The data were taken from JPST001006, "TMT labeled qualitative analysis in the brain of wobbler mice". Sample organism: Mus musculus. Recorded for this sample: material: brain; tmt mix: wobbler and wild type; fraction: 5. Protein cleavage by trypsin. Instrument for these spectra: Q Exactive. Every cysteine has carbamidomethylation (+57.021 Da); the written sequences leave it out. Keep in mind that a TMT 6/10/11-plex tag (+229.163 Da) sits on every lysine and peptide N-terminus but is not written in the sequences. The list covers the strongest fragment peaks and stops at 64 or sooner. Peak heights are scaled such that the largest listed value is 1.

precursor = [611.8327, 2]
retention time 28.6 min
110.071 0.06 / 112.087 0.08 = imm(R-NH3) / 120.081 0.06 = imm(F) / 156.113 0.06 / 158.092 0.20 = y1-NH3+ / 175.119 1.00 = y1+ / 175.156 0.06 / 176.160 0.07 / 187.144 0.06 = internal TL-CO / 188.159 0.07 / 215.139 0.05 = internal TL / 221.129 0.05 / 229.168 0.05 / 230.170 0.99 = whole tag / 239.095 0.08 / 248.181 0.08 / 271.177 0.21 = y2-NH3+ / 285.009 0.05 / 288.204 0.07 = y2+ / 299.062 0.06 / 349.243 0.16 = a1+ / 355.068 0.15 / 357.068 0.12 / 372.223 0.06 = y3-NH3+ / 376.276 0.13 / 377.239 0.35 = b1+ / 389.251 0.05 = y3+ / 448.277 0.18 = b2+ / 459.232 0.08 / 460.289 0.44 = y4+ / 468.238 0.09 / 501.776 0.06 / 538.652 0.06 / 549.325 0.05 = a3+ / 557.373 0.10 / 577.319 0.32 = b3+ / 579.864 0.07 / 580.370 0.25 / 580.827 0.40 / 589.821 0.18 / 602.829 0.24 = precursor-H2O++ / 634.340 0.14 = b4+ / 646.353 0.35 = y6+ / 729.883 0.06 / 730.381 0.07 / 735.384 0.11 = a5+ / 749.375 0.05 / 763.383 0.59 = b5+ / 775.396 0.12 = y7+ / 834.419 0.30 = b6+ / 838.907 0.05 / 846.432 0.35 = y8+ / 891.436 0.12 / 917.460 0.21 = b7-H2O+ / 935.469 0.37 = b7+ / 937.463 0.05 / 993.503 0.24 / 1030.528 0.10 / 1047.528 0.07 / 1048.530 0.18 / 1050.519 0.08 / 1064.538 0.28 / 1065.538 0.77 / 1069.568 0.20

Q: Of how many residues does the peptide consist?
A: Residues: 9.

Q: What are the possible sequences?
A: FAEGEATLR (confidence 0.99)

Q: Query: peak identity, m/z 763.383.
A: m/z 763.383 is b5+: the first 5 residues (FAEGE), charge 1+.

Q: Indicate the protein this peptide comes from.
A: Glutamine--tRNA ligase (Qars1, Q8BML9), residues 395 to 403.